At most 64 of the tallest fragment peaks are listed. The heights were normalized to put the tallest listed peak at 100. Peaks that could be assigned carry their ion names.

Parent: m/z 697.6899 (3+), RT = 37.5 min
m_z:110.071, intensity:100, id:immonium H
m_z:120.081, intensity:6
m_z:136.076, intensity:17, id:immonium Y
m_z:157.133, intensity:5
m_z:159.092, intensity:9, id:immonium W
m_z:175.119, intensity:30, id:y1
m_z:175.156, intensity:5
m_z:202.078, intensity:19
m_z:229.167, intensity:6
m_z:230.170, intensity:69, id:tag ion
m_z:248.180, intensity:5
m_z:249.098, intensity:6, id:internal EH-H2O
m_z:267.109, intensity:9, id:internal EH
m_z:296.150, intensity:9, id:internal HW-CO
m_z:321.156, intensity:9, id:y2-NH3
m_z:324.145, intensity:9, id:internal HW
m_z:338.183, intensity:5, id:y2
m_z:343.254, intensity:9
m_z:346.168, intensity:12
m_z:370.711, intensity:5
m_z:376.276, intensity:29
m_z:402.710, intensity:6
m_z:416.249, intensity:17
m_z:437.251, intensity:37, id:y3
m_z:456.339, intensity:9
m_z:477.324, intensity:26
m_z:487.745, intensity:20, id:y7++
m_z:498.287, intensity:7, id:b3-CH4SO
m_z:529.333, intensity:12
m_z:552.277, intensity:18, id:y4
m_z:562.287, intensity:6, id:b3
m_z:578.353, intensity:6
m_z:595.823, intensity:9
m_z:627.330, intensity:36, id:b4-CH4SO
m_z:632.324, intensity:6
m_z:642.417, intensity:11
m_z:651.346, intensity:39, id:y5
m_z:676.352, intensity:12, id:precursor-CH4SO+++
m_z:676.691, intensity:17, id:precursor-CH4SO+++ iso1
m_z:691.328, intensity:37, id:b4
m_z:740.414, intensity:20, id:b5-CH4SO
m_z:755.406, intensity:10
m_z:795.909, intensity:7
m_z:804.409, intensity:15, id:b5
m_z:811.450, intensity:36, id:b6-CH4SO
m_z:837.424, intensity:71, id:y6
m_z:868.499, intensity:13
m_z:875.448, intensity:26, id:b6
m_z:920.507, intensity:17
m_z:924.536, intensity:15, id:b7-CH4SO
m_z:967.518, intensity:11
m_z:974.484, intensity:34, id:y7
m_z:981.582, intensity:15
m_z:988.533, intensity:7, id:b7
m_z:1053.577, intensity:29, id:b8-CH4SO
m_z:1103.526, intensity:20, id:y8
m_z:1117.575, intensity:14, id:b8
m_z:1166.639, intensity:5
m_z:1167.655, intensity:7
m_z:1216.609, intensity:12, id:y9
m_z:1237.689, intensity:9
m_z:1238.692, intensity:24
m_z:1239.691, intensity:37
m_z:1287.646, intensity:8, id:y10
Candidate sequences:
  [TMT6plex]-M[Oxidation]ANELALEHWVDVYR (almost certain)
PTMs: a TMT 6/10/11-plex tag on the N-terminus and oxidation on M1 | Calculated mass: 2090.0458 Da | Precursor error: +1.0 ppm | Cleavages seen: 12 of 14 | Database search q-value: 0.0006 | Observed mass: 2090.048 Da

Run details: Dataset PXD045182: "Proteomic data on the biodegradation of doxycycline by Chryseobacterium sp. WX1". Material from Chryseobacterium sp. P567 was analysed. Conditions of this sample: strain: WX1; material: cells; time: 24 h; medium: doxycycline degradation medium. Protease: trypsin. Setup: Orbitrap Exploris 480, HCD.